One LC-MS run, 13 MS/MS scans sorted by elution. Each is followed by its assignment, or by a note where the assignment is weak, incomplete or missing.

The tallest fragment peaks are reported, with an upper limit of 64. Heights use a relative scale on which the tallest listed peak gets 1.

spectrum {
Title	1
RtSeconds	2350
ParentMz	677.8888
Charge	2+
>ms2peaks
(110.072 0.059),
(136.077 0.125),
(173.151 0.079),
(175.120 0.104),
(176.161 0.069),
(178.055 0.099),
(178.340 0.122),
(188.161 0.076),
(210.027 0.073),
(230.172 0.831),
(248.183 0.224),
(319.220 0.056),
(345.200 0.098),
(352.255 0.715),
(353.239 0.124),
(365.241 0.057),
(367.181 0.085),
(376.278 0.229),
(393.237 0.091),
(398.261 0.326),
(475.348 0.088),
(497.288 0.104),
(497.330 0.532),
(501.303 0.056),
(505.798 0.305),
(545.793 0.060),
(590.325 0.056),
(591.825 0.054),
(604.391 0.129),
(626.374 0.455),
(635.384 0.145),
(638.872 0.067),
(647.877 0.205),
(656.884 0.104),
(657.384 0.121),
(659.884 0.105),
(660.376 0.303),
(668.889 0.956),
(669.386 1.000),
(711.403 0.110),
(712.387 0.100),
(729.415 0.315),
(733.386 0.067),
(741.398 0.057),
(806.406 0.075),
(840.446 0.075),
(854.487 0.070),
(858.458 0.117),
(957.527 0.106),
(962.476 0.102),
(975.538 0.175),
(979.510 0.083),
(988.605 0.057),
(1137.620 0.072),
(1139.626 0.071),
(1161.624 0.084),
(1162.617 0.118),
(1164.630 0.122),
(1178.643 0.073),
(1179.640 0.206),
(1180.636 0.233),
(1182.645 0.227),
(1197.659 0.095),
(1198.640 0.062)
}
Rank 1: [TMT6plex]-DRLDEVK[TMT6plex] and a sodium ion in place of a proton (+21.982 Da), position not fixed by the fragments
Confidence: probable, 90%
Next best: nothing close
Explained peaks:
ion	m/z
intact tag	230.172
b(1)	345.200
y(1)	376.278
y(2)	475.348
y(6)-NH3 2+	497.288
b(2)	501.303
y(6) 2+	505.798
y(3)	626.374
prec-H2O 2+	668.889
prec-NH3 2+	669.386
b(4)-H2O	711.403
b(4)-NH3	712.387
b(4)	729.415
y(4)	741.398
y(5)	854.487
b(6)-NH3	962.476
b(6)	979.510

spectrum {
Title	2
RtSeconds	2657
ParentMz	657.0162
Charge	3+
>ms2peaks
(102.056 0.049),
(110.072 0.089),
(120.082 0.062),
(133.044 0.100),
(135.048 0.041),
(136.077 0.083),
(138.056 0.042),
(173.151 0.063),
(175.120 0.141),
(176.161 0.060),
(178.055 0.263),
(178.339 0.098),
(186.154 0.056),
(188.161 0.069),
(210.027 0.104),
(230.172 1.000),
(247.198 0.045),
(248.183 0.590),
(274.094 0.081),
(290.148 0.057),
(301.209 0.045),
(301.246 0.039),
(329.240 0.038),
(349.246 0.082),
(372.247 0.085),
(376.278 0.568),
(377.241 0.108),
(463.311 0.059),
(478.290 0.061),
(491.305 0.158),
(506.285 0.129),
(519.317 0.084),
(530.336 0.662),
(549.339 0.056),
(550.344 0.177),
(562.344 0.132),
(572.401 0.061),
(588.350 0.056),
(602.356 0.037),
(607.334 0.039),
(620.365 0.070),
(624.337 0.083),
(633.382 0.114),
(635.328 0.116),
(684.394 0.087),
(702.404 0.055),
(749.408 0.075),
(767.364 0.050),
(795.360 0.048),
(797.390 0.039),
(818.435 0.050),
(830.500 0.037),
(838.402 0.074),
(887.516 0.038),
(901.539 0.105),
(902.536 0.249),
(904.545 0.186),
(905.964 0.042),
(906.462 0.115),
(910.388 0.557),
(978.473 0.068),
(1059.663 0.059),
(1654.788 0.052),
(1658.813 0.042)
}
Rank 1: [TMT6plex]-FEEC[Carbamidomethyl]DPNK[TMT6plex]DK[TMT6plex]
Confidence: confident, 99%
Next best: nothing close
Explained peaks:
ion	m/z
imm E	102.056
imm F	120.082
imm C(cam)	133.044
intact tag	230.172
a(1)	349.246
y(1)	376.278
b(1)	377.241
a(2)	478.290
y(2)	491.305
b(2)	506.285
y(5) 2+	530.336
a(3)	607.334
b(3)	635.328
int. DPNK[TMT6plex]	684.394
a(4)	767.364
b(4)	795.360
b(9) 2+	797.390
b(5)	910.388
y(5)	1059.663

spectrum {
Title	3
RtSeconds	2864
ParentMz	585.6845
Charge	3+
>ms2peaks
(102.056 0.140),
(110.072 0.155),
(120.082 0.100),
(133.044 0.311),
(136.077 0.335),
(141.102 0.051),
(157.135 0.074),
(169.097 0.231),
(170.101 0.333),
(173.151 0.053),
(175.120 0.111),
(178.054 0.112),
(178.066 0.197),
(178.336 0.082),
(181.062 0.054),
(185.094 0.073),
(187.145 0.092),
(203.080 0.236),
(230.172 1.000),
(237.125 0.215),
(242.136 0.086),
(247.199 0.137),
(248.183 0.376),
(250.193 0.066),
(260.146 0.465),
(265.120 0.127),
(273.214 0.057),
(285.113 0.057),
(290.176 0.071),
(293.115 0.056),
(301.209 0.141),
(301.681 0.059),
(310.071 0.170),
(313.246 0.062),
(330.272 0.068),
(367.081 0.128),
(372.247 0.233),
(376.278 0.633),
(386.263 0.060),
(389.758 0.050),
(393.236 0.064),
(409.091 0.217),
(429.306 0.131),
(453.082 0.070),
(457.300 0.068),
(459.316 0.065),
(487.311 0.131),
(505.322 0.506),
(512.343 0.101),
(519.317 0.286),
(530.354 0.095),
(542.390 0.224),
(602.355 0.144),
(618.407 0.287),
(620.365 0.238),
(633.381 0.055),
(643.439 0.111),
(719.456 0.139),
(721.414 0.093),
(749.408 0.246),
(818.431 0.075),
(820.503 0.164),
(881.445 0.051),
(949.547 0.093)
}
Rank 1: LAK[TMT6plex]TYETTLEK[TMT6plex]
Confidence: probable, 90%
Next best: nothing close
Explained peaks:
ion	m/z
imm E	102.056
imm Y	136.077
a(2)	157.135
intact tag	230.172
y(1)	376.278
y(2)-H2O	487.311
y(2)	505.322
int. AK[TMT6plex]T-H2O	512.343
int. AK[TMT6plex]T	530.354
b(3)	542.390
y(3)	618.407
b(4)	643.439
y(4)	719.456
y(5)	820.503
y(6)	949.547

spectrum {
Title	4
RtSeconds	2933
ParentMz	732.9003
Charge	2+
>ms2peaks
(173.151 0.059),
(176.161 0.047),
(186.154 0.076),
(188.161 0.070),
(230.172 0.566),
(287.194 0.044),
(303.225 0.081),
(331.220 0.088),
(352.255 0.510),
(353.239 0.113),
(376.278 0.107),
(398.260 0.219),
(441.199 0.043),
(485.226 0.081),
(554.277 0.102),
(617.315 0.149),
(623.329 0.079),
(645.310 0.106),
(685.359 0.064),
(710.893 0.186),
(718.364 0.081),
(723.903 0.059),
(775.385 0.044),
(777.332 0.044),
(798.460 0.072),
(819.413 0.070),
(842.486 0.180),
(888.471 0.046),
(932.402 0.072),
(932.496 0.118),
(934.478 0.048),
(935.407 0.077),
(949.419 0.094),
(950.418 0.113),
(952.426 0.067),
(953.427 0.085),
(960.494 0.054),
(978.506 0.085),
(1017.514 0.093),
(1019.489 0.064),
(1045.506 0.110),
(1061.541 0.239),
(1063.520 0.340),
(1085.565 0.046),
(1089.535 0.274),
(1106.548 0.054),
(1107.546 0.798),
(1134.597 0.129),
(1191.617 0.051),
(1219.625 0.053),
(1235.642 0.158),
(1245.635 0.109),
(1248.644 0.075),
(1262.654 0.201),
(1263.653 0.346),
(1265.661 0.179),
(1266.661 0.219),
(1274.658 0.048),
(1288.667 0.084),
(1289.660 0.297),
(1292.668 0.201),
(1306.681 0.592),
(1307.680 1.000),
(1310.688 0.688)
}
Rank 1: [TMT6plex]-TYETTLEK[TMT6plex] + a sodium ion in place of a proton (+21.982 Da) (site open)
Confidence: unlikely, 30%
Next best: nothing close
Explained peaks:
ion	m/z
intact tag	230.172
a(1)	303.225
b(1)	331.220
y(1)	376.278
a(3)	617.315
b(3)	645.310
prec-H2O 2+	723.903
a(6)	932.496
b(6)	960.494
a(7)	1061.541
b(7)	1089.535
y(7)	1134.597

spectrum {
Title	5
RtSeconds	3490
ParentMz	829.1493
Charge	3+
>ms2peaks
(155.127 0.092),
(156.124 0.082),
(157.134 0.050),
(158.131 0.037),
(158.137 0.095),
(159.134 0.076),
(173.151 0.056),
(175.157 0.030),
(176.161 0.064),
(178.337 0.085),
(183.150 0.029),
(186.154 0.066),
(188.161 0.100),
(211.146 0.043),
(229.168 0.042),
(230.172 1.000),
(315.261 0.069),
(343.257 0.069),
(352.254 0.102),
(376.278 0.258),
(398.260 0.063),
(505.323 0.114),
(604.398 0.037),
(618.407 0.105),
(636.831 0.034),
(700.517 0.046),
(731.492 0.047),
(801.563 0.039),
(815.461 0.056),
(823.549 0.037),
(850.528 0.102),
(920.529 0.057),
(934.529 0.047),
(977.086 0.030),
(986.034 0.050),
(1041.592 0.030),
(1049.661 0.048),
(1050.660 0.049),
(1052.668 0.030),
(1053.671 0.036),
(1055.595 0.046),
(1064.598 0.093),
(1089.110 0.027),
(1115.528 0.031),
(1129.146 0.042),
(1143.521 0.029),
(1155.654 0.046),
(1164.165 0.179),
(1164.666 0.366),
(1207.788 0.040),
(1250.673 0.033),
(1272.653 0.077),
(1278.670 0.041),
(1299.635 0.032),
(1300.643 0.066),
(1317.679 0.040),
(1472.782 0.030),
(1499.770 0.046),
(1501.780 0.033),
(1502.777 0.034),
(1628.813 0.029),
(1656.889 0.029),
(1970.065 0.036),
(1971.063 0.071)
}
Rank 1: no reliable match

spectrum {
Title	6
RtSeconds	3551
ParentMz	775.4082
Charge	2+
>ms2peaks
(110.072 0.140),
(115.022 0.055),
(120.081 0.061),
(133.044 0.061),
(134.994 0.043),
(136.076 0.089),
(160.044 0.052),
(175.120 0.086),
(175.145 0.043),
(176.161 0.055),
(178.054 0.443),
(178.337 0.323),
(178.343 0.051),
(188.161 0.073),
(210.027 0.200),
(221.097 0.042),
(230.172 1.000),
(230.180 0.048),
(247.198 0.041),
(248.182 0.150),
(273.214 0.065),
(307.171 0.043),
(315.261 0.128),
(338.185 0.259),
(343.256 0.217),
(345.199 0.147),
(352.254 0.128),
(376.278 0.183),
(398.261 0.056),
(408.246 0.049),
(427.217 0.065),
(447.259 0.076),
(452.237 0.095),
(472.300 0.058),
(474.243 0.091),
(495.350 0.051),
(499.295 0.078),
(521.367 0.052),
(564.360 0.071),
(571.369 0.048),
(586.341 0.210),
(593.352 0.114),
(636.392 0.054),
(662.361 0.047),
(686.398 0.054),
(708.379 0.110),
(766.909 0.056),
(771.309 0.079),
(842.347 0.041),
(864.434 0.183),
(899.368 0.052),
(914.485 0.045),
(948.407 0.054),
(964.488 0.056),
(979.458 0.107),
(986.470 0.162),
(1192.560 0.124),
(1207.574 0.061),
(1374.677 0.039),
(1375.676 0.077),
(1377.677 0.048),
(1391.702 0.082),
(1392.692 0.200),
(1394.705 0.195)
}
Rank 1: [TMT6plex]-LIDDYDSTK[TMT6plex] and a sodium ion in place of a proton (+21.982 Da), position not fixed by the fragments
Confidence: probable, 90%
Next best: nothing close
Explained peaks:
ion	m/z
imm Y	136.076
intact tag	230.172
a(1)	315.261
b(1)	343.256
y(1)	376.278
y(3)	564.360
b(3)	571.369
b(4)	686.398
prec-NH3 2+	766.909
y(5)	864.434
y(6)	979.458
b(6)	986.470
y(8)	1207.574

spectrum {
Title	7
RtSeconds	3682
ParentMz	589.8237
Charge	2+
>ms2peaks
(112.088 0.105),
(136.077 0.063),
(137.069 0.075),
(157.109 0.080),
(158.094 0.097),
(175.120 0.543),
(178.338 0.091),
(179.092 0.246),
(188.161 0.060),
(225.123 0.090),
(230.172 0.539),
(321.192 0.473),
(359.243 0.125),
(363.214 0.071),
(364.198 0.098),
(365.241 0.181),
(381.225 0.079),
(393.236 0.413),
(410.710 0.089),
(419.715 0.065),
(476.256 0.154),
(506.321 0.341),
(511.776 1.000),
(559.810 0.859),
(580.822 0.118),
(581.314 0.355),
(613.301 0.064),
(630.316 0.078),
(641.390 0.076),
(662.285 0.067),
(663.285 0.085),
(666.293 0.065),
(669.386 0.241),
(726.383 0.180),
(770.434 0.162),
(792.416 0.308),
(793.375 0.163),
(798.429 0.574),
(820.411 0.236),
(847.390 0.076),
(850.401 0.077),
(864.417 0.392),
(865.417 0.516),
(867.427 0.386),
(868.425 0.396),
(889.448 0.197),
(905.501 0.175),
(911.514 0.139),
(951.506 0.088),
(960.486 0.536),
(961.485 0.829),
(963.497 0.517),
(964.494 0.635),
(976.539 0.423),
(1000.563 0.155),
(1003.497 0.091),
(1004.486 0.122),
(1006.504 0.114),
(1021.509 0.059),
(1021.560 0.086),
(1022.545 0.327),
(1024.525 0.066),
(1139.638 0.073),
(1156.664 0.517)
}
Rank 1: [TMT6plex]-YLYEIAR and a sodium ion in place of a proton (+21.982 Da), position not fixed by the fragments
Confidence: probable, 90%
Next best: nothing close
Explained peaks:
ion	m/z
imm R-NH3	112.088
imm Y	136.077
y(1)-H2O	157.109
y(1)-NH3	158.094
y(1)	175.120
intact tag	230.172
y(3)	359.243
a(1)	365.241
b(1)	393.236
b(2)	506.321
prec-H2O 2+	580.822
prec-NH3 2+	581.314
a(3)	641.390
b(3)	669.386
a(4)	792.416
b(4)	820.411

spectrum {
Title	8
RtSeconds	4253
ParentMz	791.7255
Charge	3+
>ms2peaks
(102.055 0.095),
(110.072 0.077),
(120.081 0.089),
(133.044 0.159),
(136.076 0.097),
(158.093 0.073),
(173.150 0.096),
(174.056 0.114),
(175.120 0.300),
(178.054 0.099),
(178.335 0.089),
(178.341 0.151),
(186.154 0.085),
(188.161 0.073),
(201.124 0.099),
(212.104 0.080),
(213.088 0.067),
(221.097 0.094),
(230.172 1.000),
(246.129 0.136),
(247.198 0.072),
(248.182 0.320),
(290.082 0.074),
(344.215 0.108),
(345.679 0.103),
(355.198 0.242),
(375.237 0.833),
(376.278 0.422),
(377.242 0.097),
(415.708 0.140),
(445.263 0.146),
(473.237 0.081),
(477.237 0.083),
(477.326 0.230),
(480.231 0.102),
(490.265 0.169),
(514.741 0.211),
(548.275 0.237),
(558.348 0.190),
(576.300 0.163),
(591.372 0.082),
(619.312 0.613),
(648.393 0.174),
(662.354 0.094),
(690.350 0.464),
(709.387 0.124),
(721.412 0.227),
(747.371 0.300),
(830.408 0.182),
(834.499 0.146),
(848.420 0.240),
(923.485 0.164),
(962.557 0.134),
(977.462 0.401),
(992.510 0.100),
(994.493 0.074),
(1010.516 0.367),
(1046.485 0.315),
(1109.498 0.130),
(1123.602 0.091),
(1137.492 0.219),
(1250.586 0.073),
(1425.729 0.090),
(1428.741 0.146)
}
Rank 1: [TMT6plex]-SC[Carbamidomethyl]AAAGTEC[Carbamidomethyl]LISGW[Dioxidation]GNTK[TMT6plex]
Confidence: probable, 90%
Next best: nothing close
Explained peaks:
ion	m/z
imm E	102.055
imm C(cam)	133.044
intact tag	230.172
y(1)	376.278
b(2)	477.237
y(2)	477.326
b(3)	548.275
y(3)	591.372
b(4)	619.312
y(4)	648.393
a(5)	662.354
b(5)	690.350
b(6)	747.371
b(7)-H2O	830.408
b(7)	848.420
y(6)	923.485
b(8)	977.462
y(7)-H2O	992.510
y(7)	1010.516
a(9)	1109.498
y(8)	1123.602
b(9)	1137.492
b(10)	1250.586

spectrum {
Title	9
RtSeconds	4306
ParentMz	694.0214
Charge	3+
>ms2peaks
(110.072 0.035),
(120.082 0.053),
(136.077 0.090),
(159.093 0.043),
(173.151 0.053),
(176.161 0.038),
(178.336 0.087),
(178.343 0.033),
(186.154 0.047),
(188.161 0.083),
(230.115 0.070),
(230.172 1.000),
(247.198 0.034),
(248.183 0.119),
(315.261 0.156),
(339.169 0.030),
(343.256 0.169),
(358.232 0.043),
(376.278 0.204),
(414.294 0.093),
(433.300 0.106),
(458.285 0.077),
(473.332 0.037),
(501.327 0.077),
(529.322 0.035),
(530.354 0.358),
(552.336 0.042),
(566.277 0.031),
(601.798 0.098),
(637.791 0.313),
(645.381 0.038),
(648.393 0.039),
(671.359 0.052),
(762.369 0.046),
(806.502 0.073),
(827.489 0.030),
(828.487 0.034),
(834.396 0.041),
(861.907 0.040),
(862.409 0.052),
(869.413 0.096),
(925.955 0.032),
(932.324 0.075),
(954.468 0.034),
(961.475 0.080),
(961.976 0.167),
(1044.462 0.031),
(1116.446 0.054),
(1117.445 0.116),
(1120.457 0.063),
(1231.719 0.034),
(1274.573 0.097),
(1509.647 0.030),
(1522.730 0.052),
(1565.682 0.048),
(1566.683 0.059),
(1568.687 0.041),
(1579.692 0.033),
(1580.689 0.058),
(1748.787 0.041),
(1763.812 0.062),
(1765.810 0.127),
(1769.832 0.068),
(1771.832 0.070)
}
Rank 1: [TMT6plex]-IASFSQNC[Carbamidomethyl]DIYPGK[TMT6plex] with a sodium ion in place of a proton (+21.982 Da); the site is not settled
Confidence: probable, 90%
Next best: nothing close
Explained peaks:
ion	m/z
imm F	120.082
imm Y	136.077
intact tag	230.172
a(1)	315.261
b(1)	343.256
y(1)	376.278
b(2)	414.294
y(2)	433.300
a(3)	473.332
b(3)	501.327
y(3)	530.354
b(4)	648.393
y(5)	806.502
y(13) 2+	869.413
b(9)	1274.573

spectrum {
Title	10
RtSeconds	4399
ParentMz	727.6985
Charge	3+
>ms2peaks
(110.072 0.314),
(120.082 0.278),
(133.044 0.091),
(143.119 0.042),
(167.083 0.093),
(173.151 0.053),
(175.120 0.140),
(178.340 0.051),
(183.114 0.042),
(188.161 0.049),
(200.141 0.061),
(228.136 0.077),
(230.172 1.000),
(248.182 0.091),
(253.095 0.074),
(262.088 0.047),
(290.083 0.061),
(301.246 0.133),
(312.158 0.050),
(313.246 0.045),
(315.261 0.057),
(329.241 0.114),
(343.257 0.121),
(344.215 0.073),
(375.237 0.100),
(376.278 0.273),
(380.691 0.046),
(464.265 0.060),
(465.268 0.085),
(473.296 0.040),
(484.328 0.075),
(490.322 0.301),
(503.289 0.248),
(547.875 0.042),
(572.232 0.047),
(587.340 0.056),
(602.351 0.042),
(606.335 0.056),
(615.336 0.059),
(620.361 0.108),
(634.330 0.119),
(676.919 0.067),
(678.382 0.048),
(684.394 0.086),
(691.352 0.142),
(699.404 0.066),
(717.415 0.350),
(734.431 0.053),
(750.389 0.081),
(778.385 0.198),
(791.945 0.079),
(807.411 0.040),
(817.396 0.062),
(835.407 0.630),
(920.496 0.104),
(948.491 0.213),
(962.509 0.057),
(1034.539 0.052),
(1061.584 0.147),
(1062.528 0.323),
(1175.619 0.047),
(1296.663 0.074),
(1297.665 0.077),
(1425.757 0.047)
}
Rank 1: [TMT6plex]-LC[Carbamidomethyl]MGSGLNLC[Carbamidomethyl]EP[Oxidation]NNK[TMT6plex]
Confidence: likely, 70%
Next best: nothing close
Explained peaks:
ion	m/z
imm C(cam)	133.044
int. LN-CO	200.141
int. LN	228.136
intact tag	230.172
int. C[Carbamidomethyl]E-CO	262.088
int. C[Carbamidomethyl]E	290.083
a(1)	315.261
b(1)	343.257
y(1)	376.278
y(2)-NH3	473.296
y(2)	490.322
b(2)	503.289
y(3)-NH3	587.340
a(3)	606.335
b(3)	634.330
b(4)	691.352
y(4)-H2O	699.404
y(4)	717.415
a(5)	750.389
b(5)	778.385
a(6)	807.411
b(6)-H2O	817.396
b(6)	835.407
a(7)	920.496
b(7)	948.491
a(8)	1034.539
b(8)	1062.528
b(9)	1175.619

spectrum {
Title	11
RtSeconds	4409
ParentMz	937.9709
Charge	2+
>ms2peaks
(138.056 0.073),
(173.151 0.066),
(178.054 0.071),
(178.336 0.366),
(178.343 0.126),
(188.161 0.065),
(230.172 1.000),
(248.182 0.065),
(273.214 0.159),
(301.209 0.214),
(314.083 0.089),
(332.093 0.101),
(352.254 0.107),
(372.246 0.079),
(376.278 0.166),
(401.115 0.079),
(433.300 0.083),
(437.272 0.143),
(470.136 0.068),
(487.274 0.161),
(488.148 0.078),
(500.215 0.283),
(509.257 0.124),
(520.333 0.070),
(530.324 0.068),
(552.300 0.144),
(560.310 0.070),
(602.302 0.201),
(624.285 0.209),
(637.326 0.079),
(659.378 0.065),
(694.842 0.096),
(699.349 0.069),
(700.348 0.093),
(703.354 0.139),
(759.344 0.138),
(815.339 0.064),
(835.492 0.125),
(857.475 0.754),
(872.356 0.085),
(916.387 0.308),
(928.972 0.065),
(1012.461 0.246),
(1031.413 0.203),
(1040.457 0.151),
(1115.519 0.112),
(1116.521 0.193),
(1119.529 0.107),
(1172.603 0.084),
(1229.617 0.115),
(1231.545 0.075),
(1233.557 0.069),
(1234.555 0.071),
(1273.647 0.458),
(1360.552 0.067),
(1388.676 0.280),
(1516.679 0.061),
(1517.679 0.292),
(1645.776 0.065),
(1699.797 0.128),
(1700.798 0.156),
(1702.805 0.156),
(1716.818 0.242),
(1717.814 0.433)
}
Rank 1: [TMT6plex]-AADDTWEPFASGK[TMT6plex] with a sodium ion in place of a proton (+21.982 Da); the site is not settled
Confidence: probable, 90%
Next best: nothing close
Explained peaks:
ion	m/z
intact tag	230.172
a(1)	273.214
b(1)	301.209
b(2)	372.246
y(1)	376.278
y(2)	433.300
b(3)	487.274
y(3)	520.333
b(4)	602.302
y(9) 2+	637.326
y(10) 2+	694.842
b(5)	703.354
y(6)	835.492
prec-H2O 2+	928.972
a(7)	1012.461
b(7)	1040.457
y(8)	1172.603
y(9)	1273.647
y(10)	1388.676

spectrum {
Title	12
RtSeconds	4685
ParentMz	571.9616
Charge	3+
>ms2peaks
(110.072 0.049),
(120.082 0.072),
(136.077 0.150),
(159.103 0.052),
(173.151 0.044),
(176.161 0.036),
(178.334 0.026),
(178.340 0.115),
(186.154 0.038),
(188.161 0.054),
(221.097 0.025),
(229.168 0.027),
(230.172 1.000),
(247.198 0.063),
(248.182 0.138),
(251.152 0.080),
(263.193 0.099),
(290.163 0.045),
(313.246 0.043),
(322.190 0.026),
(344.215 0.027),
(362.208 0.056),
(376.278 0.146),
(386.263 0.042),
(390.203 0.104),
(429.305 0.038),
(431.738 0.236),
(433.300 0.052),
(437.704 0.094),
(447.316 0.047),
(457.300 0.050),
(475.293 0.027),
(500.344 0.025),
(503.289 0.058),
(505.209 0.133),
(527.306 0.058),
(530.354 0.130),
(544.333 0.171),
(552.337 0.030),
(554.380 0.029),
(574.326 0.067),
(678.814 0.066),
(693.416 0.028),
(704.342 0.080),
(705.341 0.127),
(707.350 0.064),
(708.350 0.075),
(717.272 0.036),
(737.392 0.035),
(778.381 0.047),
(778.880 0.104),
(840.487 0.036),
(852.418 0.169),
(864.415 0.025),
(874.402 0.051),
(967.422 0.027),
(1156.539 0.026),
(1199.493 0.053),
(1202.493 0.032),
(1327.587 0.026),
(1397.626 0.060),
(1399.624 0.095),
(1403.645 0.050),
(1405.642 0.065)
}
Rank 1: [TMT6plex]-C[Carbamidomethyl]LAYDFYPGK[TMT6plex] with a sodium ion in place of a proton (+21.982 Da); the site is not settled
Confidence: probable, 90%
Next best: nothing close
Explained peaks:
ion	m/z
imm F	120.082
imm Y	136.077
intact tag	230.172
a(1)	362.208
y(1)	376.278
b(1)	390.203
y(2)	433.300
a(2)	475.293
b(2)	503.289
y(3)	530.354
b(3)	574.326
y(4)	693.416
b(4)	737.392
y(5)	840.487
b(5)	874.402

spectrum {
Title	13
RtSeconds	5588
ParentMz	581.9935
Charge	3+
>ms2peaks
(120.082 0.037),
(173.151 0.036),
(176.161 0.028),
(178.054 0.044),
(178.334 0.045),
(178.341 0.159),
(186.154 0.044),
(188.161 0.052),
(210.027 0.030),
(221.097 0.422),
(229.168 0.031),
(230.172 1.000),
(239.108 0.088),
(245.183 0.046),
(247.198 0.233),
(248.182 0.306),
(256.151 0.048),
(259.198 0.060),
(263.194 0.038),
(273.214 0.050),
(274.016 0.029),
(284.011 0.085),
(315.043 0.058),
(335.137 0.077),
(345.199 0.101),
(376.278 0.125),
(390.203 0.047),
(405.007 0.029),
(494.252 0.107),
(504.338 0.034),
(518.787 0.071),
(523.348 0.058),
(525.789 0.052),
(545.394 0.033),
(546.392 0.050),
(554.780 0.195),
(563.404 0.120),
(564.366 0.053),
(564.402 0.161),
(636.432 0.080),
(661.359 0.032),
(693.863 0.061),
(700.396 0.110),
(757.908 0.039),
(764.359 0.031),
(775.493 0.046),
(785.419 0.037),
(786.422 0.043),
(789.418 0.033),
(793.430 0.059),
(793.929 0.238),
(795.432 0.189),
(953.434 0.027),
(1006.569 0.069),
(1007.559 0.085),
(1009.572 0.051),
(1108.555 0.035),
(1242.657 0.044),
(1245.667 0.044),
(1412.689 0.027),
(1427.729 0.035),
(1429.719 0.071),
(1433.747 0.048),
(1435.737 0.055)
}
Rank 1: [TMT6plex]-DIQGSLQDIFK[TMT6plex] with a sodium ion in place of a proton (+21.982 Da); the site is not settled
Confidence: possible, 40%
Next best: nothing close
Explained peaks:
ion	m/z
imm F	120.082
intact tag	230.172
b(1)	345.199
y(1)	376.278
y(2)	523.348
y(3)	636.432
y(10) 2+	700.396
b(8)	1108.555

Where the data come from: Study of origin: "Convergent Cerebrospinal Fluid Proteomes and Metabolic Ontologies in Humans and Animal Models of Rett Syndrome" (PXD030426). Species listed for the study: Homo sapiens and Rattus norvegicus. Proteins were proteolysed with trypsin. The mass spectrometer used was Orbitrap Fusion Lumos, with HCD as the fragmentation method.